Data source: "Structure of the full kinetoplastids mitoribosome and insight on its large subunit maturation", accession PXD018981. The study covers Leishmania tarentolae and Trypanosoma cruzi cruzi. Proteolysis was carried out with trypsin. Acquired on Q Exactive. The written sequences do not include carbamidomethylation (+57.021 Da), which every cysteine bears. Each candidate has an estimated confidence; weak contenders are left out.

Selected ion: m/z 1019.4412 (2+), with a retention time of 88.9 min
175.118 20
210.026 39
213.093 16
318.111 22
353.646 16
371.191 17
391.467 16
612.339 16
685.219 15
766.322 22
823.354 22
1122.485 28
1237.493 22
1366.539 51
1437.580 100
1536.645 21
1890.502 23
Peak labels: y(1)+ = 175.12 | int(AMD) = 318.11 | int(AVAE) = 371.19 | y(6)+ = 766.32 | y(7)+ = 823.35 | y(10)+ = 1122.49 | y(11)+ = 1237.49 | y(12)+ = 1366.54 | y(13)+ = 1437.58 | y(14)+ = 1536.65
Candidate sequences:
#1 LAMDAVAEDNNAGGCTICR: very likely
Modifications: only the fixed ones
Calculated monoisotopic mass: 2036.8714 Da
Mass error: -1.7 ppm
Backbone bonds with an ion: 8 of 18
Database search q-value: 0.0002
Observed mass: 2036.868 Da
Order not fixed by the main ion series: L1-A5, N10-A12, G14-C18